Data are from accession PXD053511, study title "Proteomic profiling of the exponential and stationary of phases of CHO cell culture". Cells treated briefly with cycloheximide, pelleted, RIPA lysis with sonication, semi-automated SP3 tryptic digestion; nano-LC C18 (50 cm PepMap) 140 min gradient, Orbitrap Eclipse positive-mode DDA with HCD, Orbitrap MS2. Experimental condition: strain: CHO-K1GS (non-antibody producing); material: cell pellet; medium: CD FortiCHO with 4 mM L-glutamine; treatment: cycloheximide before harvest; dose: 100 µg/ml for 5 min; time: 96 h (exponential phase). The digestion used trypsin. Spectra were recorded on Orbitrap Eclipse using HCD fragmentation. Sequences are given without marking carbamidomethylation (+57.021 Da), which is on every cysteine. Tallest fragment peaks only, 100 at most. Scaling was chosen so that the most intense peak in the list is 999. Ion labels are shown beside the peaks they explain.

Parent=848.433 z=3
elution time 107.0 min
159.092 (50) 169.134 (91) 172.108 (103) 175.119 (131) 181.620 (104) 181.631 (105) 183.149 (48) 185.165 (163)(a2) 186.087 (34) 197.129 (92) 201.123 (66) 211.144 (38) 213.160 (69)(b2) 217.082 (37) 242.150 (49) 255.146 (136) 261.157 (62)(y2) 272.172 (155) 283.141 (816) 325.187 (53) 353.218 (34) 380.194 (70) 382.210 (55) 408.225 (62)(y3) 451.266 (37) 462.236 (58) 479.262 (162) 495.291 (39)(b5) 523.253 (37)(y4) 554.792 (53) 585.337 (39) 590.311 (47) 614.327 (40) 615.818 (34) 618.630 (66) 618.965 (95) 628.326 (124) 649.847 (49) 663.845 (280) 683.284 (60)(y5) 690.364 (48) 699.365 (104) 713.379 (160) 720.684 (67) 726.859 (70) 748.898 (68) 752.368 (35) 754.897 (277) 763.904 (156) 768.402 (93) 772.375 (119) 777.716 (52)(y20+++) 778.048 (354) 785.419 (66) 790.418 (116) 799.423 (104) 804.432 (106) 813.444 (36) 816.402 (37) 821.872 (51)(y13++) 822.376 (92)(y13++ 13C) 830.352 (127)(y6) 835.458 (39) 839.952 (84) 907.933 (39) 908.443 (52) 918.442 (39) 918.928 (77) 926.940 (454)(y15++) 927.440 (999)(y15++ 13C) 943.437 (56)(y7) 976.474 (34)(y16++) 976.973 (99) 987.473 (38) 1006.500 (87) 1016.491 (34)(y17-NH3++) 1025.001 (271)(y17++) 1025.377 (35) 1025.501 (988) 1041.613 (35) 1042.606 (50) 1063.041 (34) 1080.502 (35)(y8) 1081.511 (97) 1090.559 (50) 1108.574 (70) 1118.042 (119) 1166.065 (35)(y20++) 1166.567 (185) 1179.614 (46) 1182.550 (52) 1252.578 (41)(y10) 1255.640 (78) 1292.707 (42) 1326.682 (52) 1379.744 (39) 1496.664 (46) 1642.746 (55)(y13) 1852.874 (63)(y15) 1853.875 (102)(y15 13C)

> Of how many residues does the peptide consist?
The peptide is 22 residues long.

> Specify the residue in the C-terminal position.
K, that is, lysine.

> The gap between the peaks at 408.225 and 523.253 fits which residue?
Subtraction gives 115.028, which matches the residue mass of aspartate (D) (115.027).

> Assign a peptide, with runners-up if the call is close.
1. VLPGQPVPLFNEATHLFCDFNK (prob. 99%)